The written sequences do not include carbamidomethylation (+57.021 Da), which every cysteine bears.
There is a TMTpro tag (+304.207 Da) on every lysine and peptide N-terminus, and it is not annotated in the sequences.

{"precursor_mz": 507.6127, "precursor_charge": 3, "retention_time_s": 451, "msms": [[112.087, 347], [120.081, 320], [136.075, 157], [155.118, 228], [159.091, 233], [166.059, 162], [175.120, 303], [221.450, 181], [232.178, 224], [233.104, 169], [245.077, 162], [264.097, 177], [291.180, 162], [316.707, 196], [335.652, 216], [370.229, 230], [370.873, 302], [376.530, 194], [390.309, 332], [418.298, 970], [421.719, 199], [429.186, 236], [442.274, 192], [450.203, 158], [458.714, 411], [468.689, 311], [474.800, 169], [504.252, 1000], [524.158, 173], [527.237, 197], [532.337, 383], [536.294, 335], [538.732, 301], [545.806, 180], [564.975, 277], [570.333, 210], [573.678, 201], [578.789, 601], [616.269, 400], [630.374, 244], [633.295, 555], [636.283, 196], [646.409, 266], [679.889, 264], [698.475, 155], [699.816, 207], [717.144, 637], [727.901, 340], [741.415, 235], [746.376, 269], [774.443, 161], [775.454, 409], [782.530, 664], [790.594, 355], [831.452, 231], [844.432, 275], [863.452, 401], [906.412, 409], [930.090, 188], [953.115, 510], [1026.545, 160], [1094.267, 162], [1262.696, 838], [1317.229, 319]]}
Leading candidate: LIDELENSQR
Certainty: 99%
PTMs: only the fixed ones | Elemental formula: C58[13C]7H110N16[15N]2O23 | Precursor error: -0.3 ppm | Backbone bonds with an ion: 6 of 9 | Protein: Kinesin-like protein KIF21B (KIF21B, O75037) | Protein positions: 649-658 | Observed mass: 1519.816 Da | Stretches of unproven order: I2-D3, N7-Q9
Matched peaks: 112.087 immonium R-NH3; 175.120 y_1; 418.298 b_1; 504.252 y_4; 616.269 y_5-NH3; 633.295 y_5; 646.409 b_3; 746.376 y_6; 775.454 b_4

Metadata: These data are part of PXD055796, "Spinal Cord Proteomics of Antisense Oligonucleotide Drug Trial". Organism of origin: Homo sapiens. The sample: run type: fraction series; material: spinal cord tissue; extract: high-pH reversed-phase peptide fraction; fraction: 55. Proteolytic enzyme: trypsin. Mass spectrometer Orbitrap Astral, fragmentation HCD.